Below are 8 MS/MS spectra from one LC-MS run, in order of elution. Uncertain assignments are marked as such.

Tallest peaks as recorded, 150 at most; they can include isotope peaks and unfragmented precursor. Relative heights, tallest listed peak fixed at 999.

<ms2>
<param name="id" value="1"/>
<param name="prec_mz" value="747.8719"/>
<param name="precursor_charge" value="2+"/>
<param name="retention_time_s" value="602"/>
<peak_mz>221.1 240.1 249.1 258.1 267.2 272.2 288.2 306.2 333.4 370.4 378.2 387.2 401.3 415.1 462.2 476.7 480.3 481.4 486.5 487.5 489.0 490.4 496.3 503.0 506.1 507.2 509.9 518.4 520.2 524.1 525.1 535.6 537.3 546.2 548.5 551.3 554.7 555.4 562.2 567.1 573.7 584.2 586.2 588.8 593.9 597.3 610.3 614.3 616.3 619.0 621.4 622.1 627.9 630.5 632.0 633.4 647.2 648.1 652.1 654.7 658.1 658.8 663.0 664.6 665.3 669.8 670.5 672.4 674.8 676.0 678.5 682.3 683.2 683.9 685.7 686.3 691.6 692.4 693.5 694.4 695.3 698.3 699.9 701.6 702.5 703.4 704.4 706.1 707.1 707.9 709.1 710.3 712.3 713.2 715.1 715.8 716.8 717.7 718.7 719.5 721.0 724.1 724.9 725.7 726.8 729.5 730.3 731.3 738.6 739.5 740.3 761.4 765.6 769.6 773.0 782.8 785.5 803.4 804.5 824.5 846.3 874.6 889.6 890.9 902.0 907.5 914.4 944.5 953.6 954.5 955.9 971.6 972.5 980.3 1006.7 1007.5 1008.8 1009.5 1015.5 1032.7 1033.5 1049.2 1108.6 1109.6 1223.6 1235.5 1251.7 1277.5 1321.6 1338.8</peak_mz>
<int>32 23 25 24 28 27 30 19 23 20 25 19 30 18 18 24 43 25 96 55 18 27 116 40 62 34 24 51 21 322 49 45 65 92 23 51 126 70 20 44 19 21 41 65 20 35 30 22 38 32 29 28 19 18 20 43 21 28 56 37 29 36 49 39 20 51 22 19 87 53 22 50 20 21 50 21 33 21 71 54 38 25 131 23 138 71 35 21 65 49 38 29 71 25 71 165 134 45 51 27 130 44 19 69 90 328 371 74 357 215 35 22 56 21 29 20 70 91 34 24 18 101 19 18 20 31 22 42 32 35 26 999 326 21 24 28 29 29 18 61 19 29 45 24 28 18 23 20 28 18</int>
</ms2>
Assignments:
272.2  y2 +PR
803.4  y7
874.6  y8 +A
971.6  y9 +P
486.5  y9²⁺
1108.6  y10 +H
554.7  y10²⁺
258.1  b2 +(ac)-SQ
524.1  b4 +EH
621.4  b5 +P
907.5  b8 +ASQ
1223.6  b11 +TSK
953.6  y9-H2O
240.1  b2-H2O
506.1  b4-H2O
761.4  b7-H2O
496.3  a4
738.6  parent-H2O²⁺
525.1  b4+i
804.5  y7+i
972.5  y9+i
1109.6  y10+i
Best match: (ac)-SQEHPASQTSKPR (likely)
Observed mass: 1493.729 Da

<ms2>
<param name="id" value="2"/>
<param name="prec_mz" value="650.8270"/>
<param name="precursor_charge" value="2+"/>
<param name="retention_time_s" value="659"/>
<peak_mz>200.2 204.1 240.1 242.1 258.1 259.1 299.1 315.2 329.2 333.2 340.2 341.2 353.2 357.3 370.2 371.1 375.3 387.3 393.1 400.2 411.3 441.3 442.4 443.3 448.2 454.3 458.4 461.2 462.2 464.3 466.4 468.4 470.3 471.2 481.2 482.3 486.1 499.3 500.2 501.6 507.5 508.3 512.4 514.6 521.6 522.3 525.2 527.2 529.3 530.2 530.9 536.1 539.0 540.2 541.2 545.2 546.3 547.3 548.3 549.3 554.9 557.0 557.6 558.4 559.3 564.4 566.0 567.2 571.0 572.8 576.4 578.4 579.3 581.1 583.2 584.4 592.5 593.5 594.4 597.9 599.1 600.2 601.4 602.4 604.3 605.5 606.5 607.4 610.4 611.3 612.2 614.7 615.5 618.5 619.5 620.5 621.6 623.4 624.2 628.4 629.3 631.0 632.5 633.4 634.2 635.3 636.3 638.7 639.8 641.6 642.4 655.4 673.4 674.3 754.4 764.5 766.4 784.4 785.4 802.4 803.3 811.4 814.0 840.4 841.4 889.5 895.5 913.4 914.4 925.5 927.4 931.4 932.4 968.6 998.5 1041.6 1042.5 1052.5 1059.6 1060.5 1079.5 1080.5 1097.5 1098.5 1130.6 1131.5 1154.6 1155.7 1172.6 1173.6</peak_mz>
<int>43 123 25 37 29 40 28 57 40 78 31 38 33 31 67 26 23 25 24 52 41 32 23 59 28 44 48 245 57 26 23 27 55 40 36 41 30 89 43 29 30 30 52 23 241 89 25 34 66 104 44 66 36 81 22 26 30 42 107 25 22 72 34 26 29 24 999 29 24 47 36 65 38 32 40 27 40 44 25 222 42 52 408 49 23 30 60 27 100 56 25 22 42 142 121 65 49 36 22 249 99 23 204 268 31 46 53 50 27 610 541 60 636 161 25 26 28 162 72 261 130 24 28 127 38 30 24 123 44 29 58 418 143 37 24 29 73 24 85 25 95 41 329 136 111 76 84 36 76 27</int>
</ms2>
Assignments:
204.1  y2 +GK
333.2  y3 +E
461.2  y4 +K
576.4  y5 +D
673.4  y6 +P
802.4  y7 +E
931.4  y8 +E
1059.6  y9 +Q
530.2  y9²⁺
1130.6  y10 +A
566.0  y10²⁺
601.4  y11²⁺ +A
242.1  b3 +VAA
370.2  b4 +Q
499.3  b5 +E
628.4  b6 +E
840.4  b8 +PD
1097.5  b10 +KE
1154.6  b11 +G
315.2  y3-H2O
443.3  y4-H2O
559.3  y5-NH3
655.4  y6-H2O
784.4  y7-H2O
913.4  y8-H2O
1042.5  y9-NH3
353.2  b4-NH3
1079.5  b10-H2O
641.6  parent-H2O²⁺
462.2  y4+i
629.3  b6+i
674.3  y6+i
803.3  y7+i
841.4  b8+i
932.4  y8+i
1060.5  y9+i
1098.5  b10+i
1131.5  y10+i
1155.7  b11+i
Best match: VAAQEEPDKEGK (near certain)
Precursor error: +6.8 ppm
Share of listed intensity explained: 54%
Bond coverage: 11 of 11
Observed mass: 1299.639 Da

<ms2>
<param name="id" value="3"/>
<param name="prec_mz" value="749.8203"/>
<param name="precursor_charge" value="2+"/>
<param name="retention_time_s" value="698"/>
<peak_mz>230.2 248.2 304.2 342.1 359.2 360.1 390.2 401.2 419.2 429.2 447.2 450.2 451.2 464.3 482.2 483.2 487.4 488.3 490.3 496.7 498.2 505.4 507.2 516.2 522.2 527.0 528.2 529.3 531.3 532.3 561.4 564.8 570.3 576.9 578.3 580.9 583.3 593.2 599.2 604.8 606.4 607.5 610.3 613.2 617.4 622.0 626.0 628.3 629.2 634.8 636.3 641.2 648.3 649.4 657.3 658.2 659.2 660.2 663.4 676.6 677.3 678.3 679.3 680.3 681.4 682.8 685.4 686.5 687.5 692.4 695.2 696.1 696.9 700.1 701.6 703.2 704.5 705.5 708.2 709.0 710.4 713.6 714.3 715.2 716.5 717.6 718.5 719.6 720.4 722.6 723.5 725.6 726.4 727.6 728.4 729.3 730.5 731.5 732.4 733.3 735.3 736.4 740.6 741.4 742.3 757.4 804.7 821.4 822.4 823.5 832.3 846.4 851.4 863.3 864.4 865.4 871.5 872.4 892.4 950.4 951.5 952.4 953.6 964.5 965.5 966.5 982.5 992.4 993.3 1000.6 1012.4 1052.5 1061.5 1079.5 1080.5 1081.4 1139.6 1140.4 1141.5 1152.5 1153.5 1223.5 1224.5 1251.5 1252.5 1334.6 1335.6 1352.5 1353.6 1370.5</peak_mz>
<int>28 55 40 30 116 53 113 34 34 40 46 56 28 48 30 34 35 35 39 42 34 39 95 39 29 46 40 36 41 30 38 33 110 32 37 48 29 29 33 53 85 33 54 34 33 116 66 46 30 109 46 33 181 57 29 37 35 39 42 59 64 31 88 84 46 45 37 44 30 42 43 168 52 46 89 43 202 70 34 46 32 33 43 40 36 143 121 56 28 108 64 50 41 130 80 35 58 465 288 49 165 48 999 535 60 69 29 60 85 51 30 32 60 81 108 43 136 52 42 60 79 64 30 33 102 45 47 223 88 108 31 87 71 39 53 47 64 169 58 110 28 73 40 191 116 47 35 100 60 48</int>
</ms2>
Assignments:
248.2  y2 +TK
507.2  y4 +C(cam)V
636.3  y5 +E
851.4  y7 +SQ
1140.4  y9 +C(cam)E
359.2  b3 +RSD
648.3  b5 +C(cam)E
735.3  b6 +S
863.3  b7 +Q
992.4  b8 +E
1152.5  b9 +C(cam)
1251.5  b10 +V
1352.5  b11 +T
230.2  y2-H2O
490.3  y4-NH3
342.1  b3-NH3
846.4  b7-NH3
1334.6  b11-H2O
740.6  parent-H2O²⁺
649.4  b5+i
736.4  b6+i
993.3  b8+i
1141.5  y9+i
1153.5  b9+i
1252.5  b10+i
1353.6  b11+i
Best match: RSDC(cam)ESQEC(cam)VTK (near certain)
Precursor error: +4.8 ppm
Share of listed intensity explained: 29%
Bond coverage: 8 of 11
Observed mass: 1497.626 Da

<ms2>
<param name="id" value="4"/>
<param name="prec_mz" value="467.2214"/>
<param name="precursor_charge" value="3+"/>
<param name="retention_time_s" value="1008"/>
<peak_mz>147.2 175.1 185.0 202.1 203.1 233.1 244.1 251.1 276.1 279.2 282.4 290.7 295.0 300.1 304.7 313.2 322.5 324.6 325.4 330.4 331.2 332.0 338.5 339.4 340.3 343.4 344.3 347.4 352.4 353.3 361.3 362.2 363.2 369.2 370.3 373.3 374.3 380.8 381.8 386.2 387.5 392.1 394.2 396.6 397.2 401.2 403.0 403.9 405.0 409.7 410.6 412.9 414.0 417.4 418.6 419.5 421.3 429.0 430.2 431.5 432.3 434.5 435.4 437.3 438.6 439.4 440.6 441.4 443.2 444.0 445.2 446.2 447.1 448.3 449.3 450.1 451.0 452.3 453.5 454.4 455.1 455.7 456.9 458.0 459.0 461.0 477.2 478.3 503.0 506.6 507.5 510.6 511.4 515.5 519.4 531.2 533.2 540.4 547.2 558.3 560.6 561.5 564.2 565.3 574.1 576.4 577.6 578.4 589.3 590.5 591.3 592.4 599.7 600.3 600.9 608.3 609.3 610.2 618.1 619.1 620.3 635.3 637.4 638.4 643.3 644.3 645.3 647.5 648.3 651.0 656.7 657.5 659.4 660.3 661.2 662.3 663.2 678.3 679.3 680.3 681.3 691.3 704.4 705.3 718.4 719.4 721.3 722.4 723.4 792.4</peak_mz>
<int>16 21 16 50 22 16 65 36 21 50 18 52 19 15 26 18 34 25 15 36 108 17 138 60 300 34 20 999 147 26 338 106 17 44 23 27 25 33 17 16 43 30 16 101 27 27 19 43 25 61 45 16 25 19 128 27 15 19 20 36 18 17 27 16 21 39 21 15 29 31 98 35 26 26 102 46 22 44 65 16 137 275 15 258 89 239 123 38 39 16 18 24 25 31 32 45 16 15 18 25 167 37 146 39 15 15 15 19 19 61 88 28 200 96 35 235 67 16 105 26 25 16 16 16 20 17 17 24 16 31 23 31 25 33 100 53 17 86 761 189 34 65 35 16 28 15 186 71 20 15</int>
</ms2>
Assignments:
362.2  y4
477.2  y5 +D
564.2  y6 +S
679.3  y7 +N(deam)
340.3  y7²⁺
396.6  y8²⁺ +L
599.7  y11²⁺ +KDY
202.1  b2 +SN
445.2  b4 +KD
608.3  b5 +Y
721.3  b6 +L
361.3  b6²⁺
418.6  b7²⁺ +N(deam)
661.2  y7-H2O
331.2  y7-H2O²⁺
363.2  y4+i
446.2  b4+i
565.3  y6+i
609.3  b5+i
680.3  y7+i
722.4  b6+i
Best match: SNKDYLN(deam)SDGSAK (very likely)
Precursor error: +11.5 ppm
Share of listed intensity explained: 36%
Bond coverage: 7 of 12
Observed mass: 1398.642 Da

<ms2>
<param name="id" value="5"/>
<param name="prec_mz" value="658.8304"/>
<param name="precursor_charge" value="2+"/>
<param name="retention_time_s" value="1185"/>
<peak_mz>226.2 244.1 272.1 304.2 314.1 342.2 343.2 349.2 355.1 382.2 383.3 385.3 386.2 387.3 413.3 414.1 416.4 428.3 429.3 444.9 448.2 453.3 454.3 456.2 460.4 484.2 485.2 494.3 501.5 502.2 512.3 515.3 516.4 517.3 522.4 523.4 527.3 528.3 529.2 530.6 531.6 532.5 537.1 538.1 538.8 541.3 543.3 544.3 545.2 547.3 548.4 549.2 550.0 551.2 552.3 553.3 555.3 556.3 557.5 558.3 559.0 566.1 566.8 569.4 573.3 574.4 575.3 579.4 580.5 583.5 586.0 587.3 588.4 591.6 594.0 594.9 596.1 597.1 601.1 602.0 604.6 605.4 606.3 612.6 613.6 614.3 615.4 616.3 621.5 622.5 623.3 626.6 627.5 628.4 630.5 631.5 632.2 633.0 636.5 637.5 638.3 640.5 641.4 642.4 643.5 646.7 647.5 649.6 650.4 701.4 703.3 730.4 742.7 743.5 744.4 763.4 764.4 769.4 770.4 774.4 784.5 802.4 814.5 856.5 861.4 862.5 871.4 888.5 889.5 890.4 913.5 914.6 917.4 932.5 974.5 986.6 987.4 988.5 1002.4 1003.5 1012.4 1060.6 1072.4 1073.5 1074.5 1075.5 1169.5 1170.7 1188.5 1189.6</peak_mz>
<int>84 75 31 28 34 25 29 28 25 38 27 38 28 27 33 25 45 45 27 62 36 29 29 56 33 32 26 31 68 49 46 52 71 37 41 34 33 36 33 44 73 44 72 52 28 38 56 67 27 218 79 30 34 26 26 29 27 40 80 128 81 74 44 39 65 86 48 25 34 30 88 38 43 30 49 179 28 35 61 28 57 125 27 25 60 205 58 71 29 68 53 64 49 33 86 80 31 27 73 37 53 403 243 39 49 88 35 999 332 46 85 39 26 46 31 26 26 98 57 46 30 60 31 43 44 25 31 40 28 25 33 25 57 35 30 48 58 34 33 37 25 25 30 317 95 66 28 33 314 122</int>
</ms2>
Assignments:
244.1  y2 +D(-h2o)K
343.2  y3 +V
616.3  y6 +TDG
703.3  y7 +S
861.4  y9 +SA
932.5  y10 +A
1188.5  y12 +QQ
594.9  y12²⁺
385.3  b3 +KQQ
456.2  b4 +A
543.3  b5 +S
614.3  b6 +A
701.4  b7 +S
802.4  b8 +T
917.4  b9 +D
974.5  b10 +G
1073.5  b11 +V
226.2  y2-H2O
382.2  y4-H2O
428.3  a4
586.0  b12²⁺ or y12-H2O²⁺
649.6  parent-H2O²⁺
615.4  b6+i
862.5  y9+i
1074.5  b11+i
1189.6  y12+i
Best match: KQQASASTDGVD(-h2o)K (very likely)
Precursor error: +7.2 ppm
Share of listed intensity explained: 34%
Bond coverage: 10 of 12
Observed mass: 1315.646 Da

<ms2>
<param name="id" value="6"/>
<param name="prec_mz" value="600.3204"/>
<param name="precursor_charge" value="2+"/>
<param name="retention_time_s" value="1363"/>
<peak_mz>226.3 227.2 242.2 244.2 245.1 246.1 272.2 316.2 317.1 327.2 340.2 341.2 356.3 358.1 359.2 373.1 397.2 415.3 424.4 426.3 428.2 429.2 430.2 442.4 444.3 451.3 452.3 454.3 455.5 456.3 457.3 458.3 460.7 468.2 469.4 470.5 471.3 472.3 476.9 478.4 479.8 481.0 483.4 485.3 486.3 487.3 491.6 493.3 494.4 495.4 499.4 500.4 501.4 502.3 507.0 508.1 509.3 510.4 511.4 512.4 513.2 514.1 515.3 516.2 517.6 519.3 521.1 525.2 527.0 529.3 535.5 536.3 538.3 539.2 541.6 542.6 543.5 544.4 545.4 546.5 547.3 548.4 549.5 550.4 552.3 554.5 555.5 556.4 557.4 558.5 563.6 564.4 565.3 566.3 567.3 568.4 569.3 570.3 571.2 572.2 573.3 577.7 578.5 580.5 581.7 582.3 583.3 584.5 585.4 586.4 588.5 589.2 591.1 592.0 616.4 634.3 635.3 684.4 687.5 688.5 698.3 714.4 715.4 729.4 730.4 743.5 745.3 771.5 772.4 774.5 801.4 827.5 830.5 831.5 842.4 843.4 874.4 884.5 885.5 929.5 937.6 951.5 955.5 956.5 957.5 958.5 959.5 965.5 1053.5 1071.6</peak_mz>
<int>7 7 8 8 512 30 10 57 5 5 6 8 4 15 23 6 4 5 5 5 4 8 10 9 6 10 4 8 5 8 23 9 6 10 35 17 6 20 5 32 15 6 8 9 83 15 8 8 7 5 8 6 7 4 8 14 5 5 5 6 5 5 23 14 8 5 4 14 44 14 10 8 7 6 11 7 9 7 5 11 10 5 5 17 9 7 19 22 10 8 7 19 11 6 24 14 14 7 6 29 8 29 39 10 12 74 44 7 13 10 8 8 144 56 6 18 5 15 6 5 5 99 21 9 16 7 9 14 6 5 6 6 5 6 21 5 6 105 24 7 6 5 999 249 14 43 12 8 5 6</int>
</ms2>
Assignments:
245.1  y2 +PE
316.2  y3 +A
714.4  y7
842.4  y8 +Q
486.3  b5
884.5  b9
955.5  b10 +A
478.4  b10²⁺
591.1  parent-H2O²⁺
487.3  b5+i
715.4  y7+i
843.4  y8+i
885.5  b9+i
956.5  b10+i
Best match: KAASQPTSLAPE (near certain)
Precursor error: +5.7 ppm
Share of listed intensity explained: 61%
Bond coverage: 4 of 11
Observed mass: 1198.626 Da

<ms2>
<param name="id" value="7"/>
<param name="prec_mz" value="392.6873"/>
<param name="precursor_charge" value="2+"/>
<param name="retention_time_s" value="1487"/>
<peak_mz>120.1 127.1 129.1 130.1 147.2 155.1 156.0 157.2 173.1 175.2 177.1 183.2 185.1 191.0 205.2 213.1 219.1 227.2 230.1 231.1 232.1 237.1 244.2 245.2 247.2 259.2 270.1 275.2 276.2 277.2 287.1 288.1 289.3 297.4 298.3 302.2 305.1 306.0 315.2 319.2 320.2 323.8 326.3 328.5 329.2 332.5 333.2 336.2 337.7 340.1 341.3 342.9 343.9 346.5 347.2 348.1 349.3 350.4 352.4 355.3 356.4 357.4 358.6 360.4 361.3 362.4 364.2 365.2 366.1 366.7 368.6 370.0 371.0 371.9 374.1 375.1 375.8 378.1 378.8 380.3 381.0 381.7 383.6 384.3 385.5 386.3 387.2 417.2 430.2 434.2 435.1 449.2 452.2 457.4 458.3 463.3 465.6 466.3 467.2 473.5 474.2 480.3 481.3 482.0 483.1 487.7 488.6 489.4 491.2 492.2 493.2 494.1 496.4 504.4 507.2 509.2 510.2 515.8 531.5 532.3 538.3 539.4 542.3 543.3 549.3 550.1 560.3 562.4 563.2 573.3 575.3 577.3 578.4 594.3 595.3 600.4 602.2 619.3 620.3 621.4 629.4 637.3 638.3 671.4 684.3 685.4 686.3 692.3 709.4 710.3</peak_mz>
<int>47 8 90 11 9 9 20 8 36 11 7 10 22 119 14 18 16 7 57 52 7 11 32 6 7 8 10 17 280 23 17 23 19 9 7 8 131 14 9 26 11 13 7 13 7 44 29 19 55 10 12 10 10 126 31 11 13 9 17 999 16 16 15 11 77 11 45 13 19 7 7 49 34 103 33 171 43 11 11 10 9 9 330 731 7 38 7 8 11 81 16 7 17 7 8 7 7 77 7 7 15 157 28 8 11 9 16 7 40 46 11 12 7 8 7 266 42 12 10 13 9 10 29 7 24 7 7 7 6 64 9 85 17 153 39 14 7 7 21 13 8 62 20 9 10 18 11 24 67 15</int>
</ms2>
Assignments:
191.0  y2 +DG
305.1  y3 +N
509.2  y5 +GF
637.3  y6 +K
319.2  y6²⁺
276.2  b2 +FK
333.2  b3 +G
480.3  b4 +F
594.3  b5 +N
709.4  b6 +D
355.3  b6²⁺
173.1  y2-H2O
288.1  y3-NH3
434.2  y4-H2O
491.2  y5-H2O
492.2  y5-NH3
620.3  y6-NH3
577.3  b5-NH3
692.3  b6-NH3
383.6  parent-H2O²⁺
435.1  y4-H2O+i
481.3  b4+i
493.2  y5-NH3+i
510.2  y5+i
578.4  b5-NH3+i
595.3  b5+i
638.3  y6+i
710.3  b6+i
Best match: FKGFNDG (near certain)
Precursor error: +6.2 ppm
Share of listed intensity explained: 50%
Bond coverage: 6 of 6
Observed mass: 783.360 Da

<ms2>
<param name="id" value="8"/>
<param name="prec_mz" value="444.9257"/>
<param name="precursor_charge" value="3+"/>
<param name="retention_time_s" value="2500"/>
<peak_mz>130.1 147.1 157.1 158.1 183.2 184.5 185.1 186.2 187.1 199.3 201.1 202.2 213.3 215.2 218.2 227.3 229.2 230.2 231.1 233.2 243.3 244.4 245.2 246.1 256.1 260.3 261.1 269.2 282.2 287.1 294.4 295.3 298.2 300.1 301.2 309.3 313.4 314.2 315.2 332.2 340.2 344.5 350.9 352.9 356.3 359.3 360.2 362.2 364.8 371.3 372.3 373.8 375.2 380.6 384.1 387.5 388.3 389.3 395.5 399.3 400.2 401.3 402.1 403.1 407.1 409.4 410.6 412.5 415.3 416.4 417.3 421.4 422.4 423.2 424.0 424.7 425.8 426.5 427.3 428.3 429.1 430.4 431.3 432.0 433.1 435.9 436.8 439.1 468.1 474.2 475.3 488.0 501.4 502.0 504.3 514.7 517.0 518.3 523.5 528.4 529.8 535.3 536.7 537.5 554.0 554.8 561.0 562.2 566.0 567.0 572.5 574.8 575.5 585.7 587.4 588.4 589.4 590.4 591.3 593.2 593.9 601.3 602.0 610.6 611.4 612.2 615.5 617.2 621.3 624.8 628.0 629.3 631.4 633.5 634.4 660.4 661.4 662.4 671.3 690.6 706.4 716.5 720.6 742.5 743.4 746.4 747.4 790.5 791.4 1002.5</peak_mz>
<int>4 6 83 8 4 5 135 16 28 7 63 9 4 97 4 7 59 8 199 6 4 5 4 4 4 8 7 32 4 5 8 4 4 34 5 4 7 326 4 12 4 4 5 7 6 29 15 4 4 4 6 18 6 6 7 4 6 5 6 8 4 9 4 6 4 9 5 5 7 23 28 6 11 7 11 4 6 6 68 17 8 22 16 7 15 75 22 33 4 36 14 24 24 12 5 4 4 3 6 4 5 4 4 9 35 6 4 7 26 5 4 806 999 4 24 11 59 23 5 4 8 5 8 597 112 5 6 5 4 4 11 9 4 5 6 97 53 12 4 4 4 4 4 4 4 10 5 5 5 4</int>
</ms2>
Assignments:
359.3  y3 +VLK
474.2  y4 +D
587.4  y5 +L
501.4  y8²⁺ +REE
574.8  y9²⁺ +F
610.6  y10²⁺ +A
185.1  b2 +LA
430.4  b7²⁺
488.0  b8²⁺ +D
566.0  y9-H2O²⁺
314.2  b3-H2O
300.1  b5-H2O²⁺
157.1  a2
439.1  parent-H2O³⁺
475.3  y4+i
588.4  y5+i
Best match: LAFREELDVLK (near certain)
Precursor error: +7.8 ppm
Share of listed intensity explained: 44%
Bond coverage: 6 of 10
Observed mass: 1331.755 Da

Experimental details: Conditions of this sample: run type: standard; material: synthetic tryptic peptide pool. Instrument used: Orbitrap Fusion ETD. Fragmentation used: CID. The fragment scans are low resolution (about ±0.5 m/z). Origin: chemical peptide synthesis.